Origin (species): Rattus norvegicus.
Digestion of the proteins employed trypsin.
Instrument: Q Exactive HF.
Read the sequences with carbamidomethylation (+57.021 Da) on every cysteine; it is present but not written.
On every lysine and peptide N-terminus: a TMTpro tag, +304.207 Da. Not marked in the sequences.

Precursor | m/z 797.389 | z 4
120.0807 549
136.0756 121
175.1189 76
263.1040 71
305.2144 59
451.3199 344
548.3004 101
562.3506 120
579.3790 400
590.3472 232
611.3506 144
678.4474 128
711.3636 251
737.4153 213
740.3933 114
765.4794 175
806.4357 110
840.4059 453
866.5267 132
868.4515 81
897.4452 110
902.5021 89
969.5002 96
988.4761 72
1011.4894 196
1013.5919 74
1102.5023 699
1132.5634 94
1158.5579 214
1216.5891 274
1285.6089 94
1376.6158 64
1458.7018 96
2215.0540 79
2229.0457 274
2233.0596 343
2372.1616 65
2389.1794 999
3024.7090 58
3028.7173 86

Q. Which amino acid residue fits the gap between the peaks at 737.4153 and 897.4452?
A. gap=160.0299; residue=cysteine (C) with carbamidomethylation; residue mass=160.0306

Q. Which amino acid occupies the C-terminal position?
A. Lysine [K].

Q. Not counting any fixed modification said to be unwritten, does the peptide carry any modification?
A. No, nothing to report.

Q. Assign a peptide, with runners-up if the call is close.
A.
1. AVDFCNFIPDNSQLEYTQECK (near certain)

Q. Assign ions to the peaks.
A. 120.0807 -> imm. F, 136.0756 -> imm. Y, 305.2144 -> tag ion, 451.3199 -> y1, 562.3506 -> a3, 590.3472 -> b3, 611.3506 -> y2, 737.4153 -> b4, 740.3933 -> y3, 868.4515 -> y4, 897.4452 -> b5, 969.5002 -> y5, 1011.4894 -> b6, 1132.5634 -> y6, 1158.5579 -> b7